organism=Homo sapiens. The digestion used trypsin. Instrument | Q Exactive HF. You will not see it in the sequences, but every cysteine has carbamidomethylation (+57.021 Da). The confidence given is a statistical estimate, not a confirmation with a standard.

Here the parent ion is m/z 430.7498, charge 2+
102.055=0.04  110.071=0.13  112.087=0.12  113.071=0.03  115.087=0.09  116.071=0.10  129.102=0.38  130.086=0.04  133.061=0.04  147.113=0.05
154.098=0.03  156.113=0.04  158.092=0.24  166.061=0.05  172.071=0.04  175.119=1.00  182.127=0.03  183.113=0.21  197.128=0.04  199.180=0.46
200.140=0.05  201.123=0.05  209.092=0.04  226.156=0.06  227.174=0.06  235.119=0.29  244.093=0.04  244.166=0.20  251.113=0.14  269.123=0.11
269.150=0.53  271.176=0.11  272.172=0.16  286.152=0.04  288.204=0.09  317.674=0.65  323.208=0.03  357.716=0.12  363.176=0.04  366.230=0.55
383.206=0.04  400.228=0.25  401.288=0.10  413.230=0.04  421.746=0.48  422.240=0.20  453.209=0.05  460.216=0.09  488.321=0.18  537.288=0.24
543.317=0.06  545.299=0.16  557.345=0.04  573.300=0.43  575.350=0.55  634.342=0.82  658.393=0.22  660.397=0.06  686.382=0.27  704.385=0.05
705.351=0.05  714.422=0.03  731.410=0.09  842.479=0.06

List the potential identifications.
ERSSLLR (99%)

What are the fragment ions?
102.055: a1 | 112.087: immonium R-NH3 | 158.092: y1-NH3 | 175.119: y1 | 183.113: int SL-H2O | 199.180: int LL-CO | 201.123: int SL | 227.174: int LL | 269.123: b2-NH3 | 271.176: y2-NH3 | 286.152: b2 | 288.204: y2 | 357.716: y6-NH3++ | 366.230: y6++ | 401.288: y3 | 421.746: prec-H2O++ | 422.240: prec-NH3++ | 460.216: b4 | 488.321: y4 | 557.345: y5-H2O | 573.300: b5 | 575.350: y5 | 658.393: a6 | 686.382: b6 | 714.422: y6-NH3

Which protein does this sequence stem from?
Succinate-semialdehyde dehydrogenase, mitochondrial (ALDH5A1, P51649), residues 119 to 125.

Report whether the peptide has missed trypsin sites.
It contains 1, located after R2.